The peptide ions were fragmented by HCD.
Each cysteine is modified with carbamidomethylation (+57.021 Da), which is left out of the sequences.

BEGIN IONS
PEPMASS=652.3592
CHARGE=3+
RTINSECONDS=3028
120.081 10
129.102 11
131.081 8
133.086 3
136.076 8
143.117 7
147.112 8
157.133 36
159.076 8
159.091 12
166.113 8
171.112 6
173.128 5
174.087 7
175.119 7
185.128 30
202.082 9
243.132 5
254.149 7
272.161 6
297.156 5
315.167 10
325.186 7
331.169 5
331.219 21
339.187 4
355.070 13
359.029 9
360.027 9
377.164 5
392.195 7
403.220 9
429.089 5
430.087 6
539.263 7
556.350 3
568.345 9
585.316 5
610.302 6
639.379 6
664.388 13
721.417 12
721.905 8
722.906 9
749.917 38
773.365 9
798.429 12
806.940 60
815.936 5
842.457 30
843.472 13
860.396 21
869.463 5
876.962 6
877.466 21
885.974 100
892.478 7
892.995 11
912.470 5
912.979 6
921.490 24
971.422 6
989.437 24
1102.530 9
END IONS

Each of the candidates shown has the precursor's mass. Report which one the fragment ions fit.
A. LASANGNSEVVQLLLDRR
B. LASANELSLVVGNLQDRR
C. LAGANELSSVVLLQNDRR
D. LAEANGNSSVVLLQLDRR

Option A. The counts of b and y ions that match are 12 for A, 10 for B, 6 for C and 7 for D.

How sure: 0.99
Fragment matches: y16(2+) at 885.974, y14(2+) at 806.940, y13(2+) at 749.917, a2 at 157.133, y15(2+) at 842.457, b2 at 185.128, y17(2+) at 921.490, y16-NH3(2+) at 877.466, y2 at 331.219, y11(2+) at 664.388, y14-NH3(2+) at 798.429, internal NS at 202.082, internal AS-CO at 131.081, y2(2+) at 166.113, internal AS at 159.076, y1 at 175.119, internal NS-CO at 174.087, b4-H2O at 325.186, b3-H2O at 254.149, b3 at 272.161, y17-NH3(2+) at 912.979, y16-H2O(2+) at 876.962, y9(2+) at 556.350